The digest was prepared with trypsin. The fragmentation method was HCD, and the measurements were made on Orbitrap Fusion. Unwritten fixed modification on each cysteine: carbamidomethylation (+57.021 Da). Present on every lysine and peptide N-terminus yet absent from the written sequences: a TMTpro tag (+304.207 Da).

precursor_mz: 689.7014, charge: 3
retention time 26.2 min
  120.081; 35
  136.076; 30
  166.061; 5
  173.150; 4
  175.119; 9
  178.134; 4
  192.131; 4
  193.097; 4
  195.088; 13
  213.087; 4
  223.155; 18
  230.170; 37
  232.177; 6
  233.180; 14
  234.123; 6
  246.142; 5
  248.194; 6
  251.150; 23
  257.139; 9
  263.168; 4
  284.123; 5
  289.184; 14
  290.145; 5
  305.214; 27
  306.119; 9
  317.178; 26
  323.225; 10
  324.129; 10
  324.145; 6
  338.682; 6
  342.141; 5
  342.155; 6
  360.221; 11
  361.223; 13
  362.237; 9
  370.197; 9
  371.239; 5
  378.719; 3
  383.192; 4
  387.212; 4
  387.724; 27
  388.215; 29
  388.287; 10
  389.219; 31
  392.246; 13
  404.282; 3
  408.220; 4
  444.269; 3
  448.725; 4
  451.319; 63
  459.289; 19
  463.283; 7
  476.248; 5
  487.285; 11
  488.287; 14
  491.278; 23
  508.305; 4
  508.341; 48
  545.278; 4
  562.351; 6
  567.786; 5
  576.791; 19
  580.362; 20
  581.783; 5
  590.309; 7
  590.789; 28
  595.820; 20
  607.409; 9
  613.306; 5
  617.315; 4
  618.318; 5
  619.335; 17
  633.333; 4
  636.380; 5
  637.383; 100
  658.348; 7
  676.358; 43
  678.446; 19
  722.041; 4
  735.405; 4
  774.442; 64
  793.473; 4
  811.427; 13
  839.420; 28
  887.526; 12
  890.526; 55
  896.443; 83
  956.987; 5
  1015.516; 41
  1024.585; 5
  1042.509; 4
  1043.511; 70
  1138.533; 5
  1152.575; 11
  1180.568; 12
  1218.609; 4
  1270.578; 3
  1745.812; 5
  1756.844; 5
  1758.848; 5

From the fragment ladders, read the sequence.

The precursor, m/z 689.7014 with charge state 3+, has neutral mass 2066.082 Da.

y-ion series, C-terminus onward, starting at 19.018 (water plus a proton):
y1 451.319: +432.301 = K(+304.21)
y2 580.362: +129.043 = E
y3 637.383: +57.021 = G
y4 774.442: +137.059 = H
y5 887.526: +113.084 = L/I
y6 1024.585: +137.059 = H
Last y ion to whole peptide (MH+): 1042.50 = an unread stretch

b series read N-terminus first; origin at a proton (1.007):
b1 362.237: +361.230 = G with the terminal +304.21
b2 491.278: +129.041 = E
b3 619.335: +128.057 = Q
b4 676.358: +57.023 = G
b5 839.420: +163.062 = Y
b6 896.443: +57.023 = G
b7 1043.511: +147.068 = F
b8 1180.568: +137.057 = H

The matched peptide is GEQGYGFHLHGEK, calculated mass 2066.083 Da. Caveat: nothing in these steps tells L from I.

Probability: 99%
Fragment matches:
120.081	immonium F
136.076	immonium Y
195.088	internal-HG
223.155	internal-HL-CO
251.150	internal-HL
305.214	cleaved tag
306.119	internal-HGE-H2O
324.129	internal-HGE
342.155	internal-GFH
362.237	b1
378.719	y4-H2O 2+
387.724	y4 2+
444.269	y5 2+
451.319	y1
463.283	a2
491.278	b2
562.351	y2-H2O
580.362	y2
581.783	b8-H2O 2+
590.789	b8 2+
619.335	b3
637.383	y3
658.348	b4-H2O
676.358	b4
774.442	y4
811.427	a5
839.420	b5
887.526	y5
896.443	b6
1015.516	a7
1024.585	y6
1043.511	b7
1152.575	a8
1180.568	b8